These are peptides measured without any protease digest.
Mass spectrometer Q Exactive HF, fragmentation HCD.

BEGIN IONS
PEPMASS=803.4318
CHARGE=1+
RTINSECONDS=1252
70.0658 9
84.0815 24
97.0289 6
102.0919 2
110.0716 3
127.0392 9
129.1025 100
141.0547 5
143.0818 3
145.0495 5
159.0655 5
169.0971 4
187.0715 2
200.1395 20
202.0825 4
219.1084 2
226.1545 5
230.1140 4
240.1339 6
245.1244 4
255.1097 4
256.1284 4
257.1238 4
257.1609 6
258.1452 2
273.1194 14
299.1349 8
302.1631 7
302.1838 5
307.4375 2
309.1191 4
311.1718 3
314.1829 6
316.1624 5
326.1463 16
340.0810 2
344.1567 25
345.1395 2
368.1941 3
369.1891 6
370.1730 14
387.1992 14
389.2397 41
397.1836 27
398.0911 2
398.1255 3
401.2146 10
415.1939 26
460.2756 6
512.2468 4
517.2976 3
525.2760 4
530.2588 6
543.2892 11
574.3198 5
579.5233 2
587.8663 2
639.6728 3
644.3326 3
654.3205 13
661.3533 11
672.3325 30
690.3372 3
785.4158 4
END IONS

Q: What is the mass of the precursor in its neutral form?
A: The m/z less the proton mass (1.00728), all multiplied by 1, is 802.425 Da.

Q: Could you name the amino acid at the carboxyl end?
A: L/I, leucine or isoleucine.

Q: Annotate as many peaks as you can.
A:
- y(3) +KEL, 389.2397
- y(4) +A, 460.2756
- y(5) +G, 517.2976
- y(6) +G, 574.3198
- y(7) +S, 661.3533
- b(2) +AA, 143.0818
- b(3) +S, 230.1140
- b(5) +GG, 344.1567
- b(6) +A, 415.1939
- b(7) +K, 543.2892
- b(8) +E, 672.3325
- b(5)-H2O, 326.1463
- b(6)-H2O, 397.1836
- b(7)-H2O, 525.2760
- b(8)-H2O, 654.3205
- a(5), 316.1624
- a(6), 387.1992
- a(8), 644.3326
- p-H2O, 785.4158
- internal SGG, 202.0825
- internal GAK, 257.1609
- internal ASGG, 273.1194
- internal GGAK, 314.1829
- imm K-NH3, 84.0815

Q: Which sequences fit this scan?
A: AASGGAKEL (prob. 99%)

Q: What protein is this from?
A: Cytoplasmic dynein 1 heavy chain 1 (DYNC1H1, Q14204), residues 4496 to 4504.

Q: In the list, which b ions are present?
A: b2, b3, b5, b6, b7 and b8.

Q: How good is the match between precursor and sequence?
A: The error is +7.5 ppm relative to the theoretical m/z of 803.4258.

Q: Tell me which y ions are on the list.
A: y3, y4, y5, y6 and y7.